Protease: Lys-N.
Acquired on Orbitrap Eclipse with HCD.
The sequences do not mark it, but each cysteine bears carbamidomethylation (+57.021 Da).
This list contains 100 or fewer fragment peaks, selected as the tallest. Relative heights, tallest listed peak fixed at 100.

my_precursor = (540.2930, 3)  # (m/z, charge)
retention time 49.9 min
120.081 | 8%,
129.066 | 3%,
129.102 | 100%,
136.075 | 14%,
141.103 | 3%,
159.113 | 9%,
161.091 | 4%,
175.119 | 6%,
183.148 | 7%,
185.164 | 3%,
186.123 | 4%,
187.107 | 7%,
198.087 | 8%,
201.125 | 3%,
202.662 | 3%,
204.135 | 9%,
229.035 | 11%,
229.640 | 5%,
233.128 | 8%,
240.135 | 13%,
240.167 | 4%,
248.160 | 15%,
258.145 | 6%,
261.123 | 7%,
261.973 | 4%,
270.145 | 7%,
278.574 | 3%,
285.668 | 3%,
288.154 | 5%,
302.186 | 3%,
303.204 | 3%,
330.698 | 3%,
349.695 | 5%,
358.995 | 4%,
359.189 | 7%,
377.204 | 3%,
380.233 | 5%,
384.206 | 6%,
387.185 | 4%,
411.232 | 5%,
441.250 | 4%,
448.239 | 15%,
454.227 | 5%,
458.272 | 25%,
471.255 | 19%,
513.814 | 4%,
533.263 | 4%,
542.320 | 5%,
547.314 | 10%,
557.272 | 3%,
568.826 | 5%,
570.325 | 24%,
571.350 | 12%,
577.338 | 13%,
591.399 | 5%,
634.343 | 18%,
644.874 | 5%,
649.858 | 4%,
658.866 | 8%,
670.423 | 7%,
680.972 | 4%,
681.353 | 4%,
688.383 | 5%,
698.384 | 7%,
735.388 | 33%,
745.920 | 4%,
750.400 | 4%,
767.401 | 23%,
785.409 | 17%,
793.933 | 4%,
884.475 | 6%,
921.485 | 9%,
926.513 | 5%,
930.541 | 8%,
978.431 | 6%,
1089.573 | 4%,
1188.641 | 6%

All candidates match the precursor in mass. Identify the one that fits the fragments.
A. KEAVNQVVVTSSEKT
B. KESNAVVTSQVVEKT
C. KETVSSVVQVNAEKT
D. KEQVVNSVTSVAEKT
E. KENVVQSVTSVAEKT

E - KENVVQSVTSVAEKT.

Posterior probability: 99%
Peak labels: 240.135 is b2-H2O; 248.160 is y2; 258.145 is b2; 270.145 is internal-SVT-H2O; 285.668 is b5++; 288.154 is internal-SVT; 349.695 is b6++; 359.189 is y3-H2O; 377.204 is y3; 384.206 is b7-H2O++; 387.185 is internal-SVAE; 448.239 is y4; 454.227 is b4-NH3; 471.255 is b4; 547.314 is y5; 570.325 is b5; 634.343 is y6; 681.353 is b6-NH3; 698.384 is b6; 735.388 is y7; 750.400 is b14++; 767.401 is b7-H2O; 785.409 is b7; 884.475 is b8; 921.485 is y9